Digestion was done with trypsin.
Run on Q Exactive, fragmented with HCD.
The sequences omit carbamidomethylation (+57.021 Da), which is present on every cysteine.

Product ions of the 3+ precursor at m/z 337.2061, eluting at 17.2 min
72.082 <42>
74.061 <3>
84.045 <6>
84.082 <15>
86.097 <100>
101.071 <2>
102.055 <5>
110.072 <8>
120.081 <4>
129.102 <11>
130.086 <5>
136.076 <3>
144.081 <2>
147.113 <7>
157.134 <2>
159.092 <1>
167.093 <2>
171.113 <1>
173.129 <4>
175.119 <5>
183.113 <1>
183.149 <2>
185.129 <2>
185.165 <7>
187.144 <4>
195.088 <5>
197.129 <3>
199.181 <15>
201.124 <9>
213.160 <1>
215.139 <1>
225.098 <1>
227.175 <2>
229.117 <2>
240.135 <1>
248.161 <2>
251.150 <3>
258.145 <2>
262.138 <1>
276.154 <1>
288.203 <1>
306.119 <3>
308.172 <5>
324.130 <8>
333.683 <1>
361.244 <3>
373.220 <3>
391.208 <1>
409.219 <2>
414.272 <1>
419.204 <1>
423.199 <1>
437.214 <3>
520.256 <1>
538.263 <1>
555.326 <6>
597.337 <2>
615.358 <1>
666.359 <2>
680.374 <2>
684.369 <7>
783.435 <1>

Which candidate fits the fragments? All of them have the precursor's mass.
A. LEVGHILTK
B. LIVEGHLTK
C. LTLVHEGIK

Candidate B: LIVEGHLTK. How many b and y ions match? 4 for A, 8 for B and 3 for C.

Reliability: 0.99
Annotated peaks: 72.08 = V immonium, 74.06 = y1(2+), 84.05 = E-18 immonium, 84.08 = K-17 immonium, 86.10 = L/I immonium, 102.06 = E immonium, 110.07 = H immonium, 129.10 = y1-18, 130.09 = y1-17, 147.11 = y1, 167.09 = int GH-28, 185.17 = int IV-28, 187.14 = int LT-28, 195.09 = int GH, 197.13 = int LT-18, 199.18 = a2, 201.12 = int VE-28, 213.16 = int IV, 215.14 = int LT, 227.18 = b2, 229.12 = int VE, 248.16 = y2, 251.15 = int HL, 306.12 = int EGH-18, 308.17 = int GHL, 324.13 = int EGH, 333.68 = y6-18(2+), 361.24 = y3, 409.22 = int GHLT, 423.20 = int VEGH, 437.21 = int EGHL, 555.33 = y5, 666.36 = y6-18, 684.37 = y6, 783.44 = y7